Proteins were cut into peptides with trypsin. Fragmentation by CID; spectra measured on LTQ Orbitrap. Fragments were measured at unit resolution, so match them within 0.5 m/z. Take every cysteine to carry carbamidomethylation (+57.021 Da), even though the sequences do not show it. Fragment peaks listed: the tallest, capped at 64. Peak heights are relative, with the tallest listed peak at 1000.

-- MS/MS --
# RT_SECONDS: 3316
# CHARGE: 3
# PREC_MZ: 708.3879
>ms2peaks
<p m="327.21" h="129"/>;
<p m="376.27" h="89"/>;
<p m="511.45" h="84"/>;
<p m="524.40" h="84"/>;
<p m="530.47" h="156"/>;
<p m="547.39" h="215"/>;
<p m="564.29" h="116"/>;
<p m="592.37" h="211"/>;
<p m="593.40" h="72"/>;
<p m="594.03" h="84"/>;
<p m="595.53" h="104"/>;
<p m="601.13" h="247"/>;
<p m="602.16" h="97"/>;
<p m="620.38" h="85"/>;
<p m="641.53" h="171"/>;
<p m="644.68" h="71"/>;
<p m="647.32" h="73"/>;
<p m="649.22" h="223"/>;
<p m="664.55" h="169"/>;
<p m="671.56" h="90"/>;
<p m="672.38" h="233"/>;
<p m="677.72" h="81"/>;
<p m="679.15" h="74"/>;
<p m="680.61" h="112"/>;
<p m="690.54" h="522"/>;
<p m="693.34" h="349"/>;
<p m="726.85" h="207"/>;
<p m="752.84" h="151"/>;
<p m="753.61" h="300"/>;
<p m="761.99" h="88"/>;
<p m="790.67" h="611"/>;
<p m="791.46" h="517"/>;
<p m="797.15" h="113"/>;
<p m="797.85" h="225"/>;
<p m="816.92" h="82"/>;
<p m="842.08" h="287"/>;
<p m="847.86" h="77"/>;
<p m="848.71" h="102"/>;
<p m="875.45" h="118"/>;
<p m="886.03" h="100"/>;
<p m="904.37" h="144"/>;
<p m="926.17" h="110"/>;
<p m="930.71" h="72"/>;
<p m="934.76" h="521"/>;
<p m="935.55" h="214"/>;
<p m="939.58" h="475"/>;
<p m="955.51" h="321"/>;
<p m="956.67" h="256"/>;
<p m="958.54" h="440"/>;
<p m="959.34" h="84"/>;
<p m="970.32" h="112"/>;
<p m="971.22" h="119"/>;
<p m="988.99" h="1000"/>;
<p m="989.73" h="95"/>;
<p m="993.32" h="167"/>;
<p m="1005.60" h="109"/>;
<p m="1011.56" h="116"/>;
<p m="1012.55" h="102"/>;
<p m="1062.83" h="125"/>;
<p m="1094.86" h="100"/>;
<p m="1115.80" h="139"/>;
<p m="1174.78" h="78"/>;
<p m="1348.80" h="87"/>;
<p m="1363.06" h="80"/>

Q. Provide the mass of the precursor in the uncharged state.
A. Applying (m/z − 1.00728) × 3 yields 2122.142 Da.

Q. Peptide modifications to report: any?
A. Negative.

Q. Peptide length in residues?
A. The peptide is 19 residues long.

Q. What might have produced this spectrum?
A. LAAPFTPFITEEIYGNLVK
Conf.: 0.99
Runners-up: nothing close

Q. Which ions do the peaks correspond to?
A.
ion	m/z
y5 or b10++	530.47
y6	693.34
y13++	761.99
b14++	797.85
b15-H2O++	816.92
y15++	886.03
b17-H2O++	930.71
y16++	934.76
b17++	939.58
b9	958.54
b9 13C	959.34
y17++	970.32
b18++	988.99
y18++	1005.60

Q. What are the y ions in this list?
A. y6, y13, y15, y16, y17 and y18.